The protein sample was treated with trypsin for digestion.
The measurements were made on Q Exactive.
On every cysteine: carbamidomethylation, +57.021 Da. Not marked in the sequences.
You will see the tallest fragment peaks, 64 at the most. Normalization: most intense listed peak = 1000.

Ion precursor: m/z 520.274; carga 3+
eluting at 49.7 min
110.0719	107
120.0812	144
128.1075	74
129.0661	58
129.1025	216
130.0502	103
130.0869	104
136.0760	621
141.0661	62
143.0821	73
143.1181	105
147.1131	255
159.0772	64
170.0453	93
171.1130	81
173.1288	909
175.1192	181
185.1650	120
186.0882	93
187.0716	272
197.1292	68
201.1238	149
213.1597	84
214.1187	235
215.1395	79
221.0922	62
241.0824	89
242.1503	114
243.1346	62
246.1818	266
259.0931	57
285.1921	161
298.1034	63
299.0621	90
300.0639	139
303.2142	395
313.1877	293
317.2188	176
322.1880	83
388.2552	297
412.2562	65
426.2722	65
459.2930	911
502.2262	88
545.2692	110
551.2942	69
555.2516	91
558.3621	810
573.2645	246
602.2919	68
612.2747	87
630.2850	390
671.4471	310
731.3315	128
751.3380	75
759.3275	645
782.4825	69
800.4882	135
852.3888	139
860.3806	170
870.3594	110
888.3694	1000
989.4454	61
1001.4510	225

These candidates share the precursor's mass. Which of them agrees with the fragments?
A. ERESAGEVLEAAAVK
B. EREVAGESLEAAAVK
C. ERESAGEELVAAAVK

Option: C; peptide: ERESAGEELVAAAVK. Matched b and y ions per candidate: 10 for A, 5 for B and 14 for C.

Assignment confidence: 0.98
Peak assignments: b8 at 888.3694 | y5 at 459.2930 | y6 at 558.3621 | b7 at 759.3275 | b6 at 630.2850 | y7 at 671.4471 | y4 at 388.2552 | int. VAAA at 313.1877 | int. GE at 187.0716 | y2 at 246.1818 | y1 at 147.1131 | b5 at 573.2645 | int. AAA at 214.1187 | b9 at 1001.4510 | y1-H2O at 129.1025 | y3 at 317.2188 | a8 at 860.3806 | y8 at 800.4882 | a7 at 731.3315 | int. LV-CO at 185.1650 | int. VAA at 242.1503 | a5 at 545.2692 | b8-H2O at 870.3594 | int. VA-CO at 143.1181 | y1-NH3 at 130.0869 | b5-H2O at 555.2516 | int. EE-H2O at 241.0824 | b4 at 502.2262 | b6-H2O at 612.2747 | int. LV at 213.1597 | int. VA at 171.1130 | int. EL-CO at 215.1395 | int. AA at 143.0821 | y8-H2O at 782.4825 | a6 at 602.2919 | int. SA at 159.0772 | int. SA-H2O at 141.0661 | int. EL at 243.1346 | int. AG at 129.0661 | int. EE at 259.0931